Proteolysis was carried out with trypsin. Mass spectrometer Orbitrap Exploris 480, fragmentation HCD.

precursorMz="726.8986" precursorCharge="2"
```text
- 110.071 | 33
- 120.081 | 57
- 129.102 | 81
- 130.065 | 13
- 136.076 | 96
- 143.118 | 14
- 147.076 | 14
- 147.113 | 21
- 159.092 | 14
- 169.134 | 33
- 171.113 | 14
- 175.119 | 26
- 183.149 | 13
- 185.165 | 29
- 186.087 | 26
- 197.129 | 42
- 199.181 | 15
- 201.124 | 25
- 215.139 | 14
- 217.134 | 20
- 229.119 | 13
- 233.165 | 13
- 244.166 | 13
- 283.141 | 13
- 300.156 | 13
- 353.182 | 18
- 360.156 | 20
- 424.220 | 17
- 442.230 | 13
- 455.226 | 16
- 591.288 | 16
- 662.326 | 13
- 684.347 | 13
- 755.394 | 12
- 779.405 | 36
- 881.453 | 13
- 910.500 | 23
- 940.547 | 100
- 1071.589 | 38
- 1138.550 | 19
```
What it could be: {"ANPVMPLIAIEER": "40%", "ANPVMPLLAIEER": "40%"}
Precursor neutral mass: 1451.783 Da
Peak identities under the best match: 940.55 [y8] | 1071.59 [y9] | 175.12 [y1] | 186.09 [b2] | 283.14 [b3]